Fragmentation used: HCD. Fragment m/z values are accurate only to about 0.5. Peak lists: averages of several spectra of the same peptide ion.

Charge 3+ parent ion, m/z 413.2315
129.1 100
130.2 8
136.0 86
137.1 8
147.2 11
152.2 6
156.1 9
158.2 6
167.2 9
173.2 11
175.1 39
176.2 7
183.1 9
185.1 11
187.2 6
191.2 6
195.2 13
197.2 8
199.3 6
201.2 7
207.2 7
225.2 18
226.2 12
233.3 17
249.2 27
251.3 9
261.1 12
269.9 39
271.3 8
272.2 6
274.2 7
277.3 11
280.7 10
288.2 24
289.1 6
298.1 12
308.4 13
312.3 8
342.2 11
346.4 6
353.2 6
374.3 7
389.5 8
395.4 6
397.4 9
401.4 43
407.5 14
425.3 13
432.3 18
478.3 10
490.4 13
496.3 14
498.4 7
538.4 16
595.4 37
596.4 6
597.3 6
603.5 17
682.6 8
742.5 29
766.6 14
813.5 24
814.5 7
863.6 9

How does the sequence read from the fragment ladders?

Precursor (3+) at m/z 413.2315: neutral mass 1236.673 Da.

y ions read from the C-terminal end; the starting point is water plus a proton (19.018):
y1 175.1: +156.1 = R
y2 288.2: +113.1 = L/I
y3 401.4: +113.2 = L/I
y4 538.4: +137.0 = H
y5 595.4: +57.0 = G
y6 742.5: +147.1 = F
y7 813.5: +71.0 = A
Between the last y ion and the whole peptide (MH+): 424.2 = unidentified residues

The b-ion series, read from the N-terminus, with a start of 1.007 (one proton):
b2 225.2: +224.2 = perhaps H + S (order unknown)
b3 312.3: +87.1 = S
b4 425.3: +113.0 = L/I
b5 496.3: +71.0 = A

Partial sequence: [224.2 Da]SLAFGHLLR. L is written for L/I.

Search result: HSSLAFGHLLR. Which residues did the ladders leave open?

The gap of 224.2 is HS, calculated 224.091.
The peptide's calculated mass is 1236.673 Da.

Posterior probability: 99%
Explained peaks:
175.1  y_1 +R
288.2  y_2 +L
401.4  y_3 +L
201.2  y_3++
538.4  y_4 +H
269.9  y_4++
595.4  y_5 +G
298.1  y_5++
742.5  y_6 +F
813.5  y_7 +A
225.2  b_2 +HS
312.3  b_3 +S
425.3  b_4 +L
496.3  b_5 +A
158.2  y_1-NH3
498.4  y_9-H2O++
207.2  b_2-H2O
478.3  b_5-H2O
197.2  a_2
596.4  y_5 M+1
814.5  y_7 M+1